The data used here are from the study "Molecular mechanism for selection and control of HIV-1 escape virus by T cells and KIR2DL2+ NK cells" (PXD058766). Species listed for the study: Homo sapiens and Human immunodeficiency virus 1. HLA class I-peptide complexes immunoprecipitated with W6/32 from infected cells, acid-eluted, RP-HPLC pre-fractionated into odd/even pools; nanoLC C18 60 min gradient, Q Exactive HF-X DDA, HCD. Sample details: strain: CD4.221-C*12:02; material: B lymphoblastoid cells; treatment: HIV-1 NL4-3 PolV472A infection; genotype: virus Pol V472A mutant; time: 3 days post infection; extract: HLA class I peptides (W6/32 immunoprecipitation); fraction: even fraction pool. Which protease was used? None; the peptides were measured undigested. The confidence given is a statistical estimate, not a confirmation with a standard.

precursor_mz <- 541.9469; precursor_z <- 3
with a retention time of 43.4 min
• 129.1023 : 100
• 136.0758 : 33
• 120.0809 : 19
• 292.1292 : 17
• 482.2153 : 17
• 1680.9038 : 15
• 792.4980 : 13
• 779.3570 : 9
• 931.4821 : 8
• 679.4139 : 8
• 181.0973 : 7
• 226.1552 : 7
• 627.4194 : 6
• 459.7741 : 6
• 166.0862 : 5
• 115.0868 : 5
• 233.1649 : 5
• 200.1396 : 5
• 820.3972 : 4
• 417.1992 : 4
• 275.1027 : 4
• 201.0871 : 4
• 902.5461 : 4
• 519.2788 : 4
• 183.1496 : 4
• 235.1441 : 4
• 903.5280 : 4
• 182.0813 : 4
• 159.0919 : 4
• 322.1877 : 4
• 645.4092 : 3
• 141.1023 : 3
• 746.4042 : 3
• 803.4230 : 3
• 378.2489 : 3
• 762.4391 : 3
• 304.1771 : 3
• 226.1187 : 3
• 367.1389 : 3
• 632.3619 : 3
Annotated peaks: 519.2788 y5 | 632.3619 y6 +I | 746.4042 y7 +N | 779.3570 b7 | 201.0871 y2-H2O | 120.0809 F immonium
Ranked matches:
* KSAFSEEVNIKTAEA - strong
Mods: none
Error: +2.3 ppm
Bond coverage: 4 of 14
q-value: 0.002
Protein: Flotillin-2 (FLOT2, Q14254)
Residues: 223-237
Species: Homo sapiens
Neutral mass: 1622.819 Da